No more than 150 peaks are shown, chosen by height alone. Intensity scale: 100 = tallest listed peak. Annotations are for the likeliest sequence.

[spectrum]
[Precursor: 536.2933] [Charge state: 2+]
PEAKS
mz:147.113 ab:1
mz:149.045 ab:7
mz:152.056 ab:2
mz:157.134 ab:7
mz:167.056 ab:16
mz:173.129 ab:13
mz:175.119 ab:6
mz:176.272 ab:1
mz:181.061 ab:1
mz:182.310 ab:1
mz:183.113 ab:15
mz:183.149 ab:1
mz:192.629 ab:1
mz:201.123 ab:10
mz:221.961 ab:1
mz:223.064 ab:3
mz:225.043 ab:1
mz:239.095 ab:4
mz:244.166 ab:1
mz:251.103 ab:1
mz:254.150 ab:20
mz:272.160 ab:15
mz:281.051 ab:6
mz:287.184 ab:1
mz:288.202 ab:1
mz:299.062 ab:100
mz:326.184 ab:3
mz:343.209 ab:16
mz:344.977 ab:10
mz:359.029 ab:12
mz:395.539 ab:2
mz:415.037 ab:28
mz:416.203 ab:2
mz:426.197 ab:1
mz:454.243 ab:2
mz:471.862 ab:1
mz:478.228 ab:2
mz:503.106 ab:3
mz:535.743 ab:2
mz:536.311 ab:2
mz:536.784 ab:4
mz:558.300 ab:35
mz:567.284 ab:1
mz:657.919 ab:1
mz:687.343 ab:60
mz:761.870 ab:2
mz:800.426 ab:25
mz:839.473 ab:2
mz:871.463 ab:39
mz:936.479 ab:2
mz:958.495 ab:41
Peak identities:
mz,ion
175.119,y(1)
343.209,y(3)
558.300,y(5)
687.343,y(6)
800.426,y(7)
871.463,y(8)
958.495,y(9)
201.123,b(2)
272.160,b(3)
326.184,y(3)-NH3
454.243,y(4)-NH3
183.113,b(2)-H2O
254.150,b(3)-H2O
173.129,a(2)
244.166,a(3)
Suggested sequence: ISALESQPAR
How sure: secure
Other contenders: none in contention
Formula: C45H78N14O16 | Monoisotopic mass: 1070.5720 Da | Bond coverage: 7 of 9 | Source protein: Protein PRRC2C (Prrc2c, Q3TLH4) | Residues: 887-896 | Taxon: Mus musculus | Stretches of unproven order: S6-Q7, P8-A9

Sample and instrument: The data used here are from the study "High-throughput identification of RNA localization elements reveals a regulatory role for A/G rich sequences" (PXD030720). The biological material was derived from Mus musculus. The protease used was trypsin. What were the spectra measured on? Q Exactive HF. These are deconvoluted peaks, so an ion of higher charge, the precursor included, can appear at its 1+ m/z.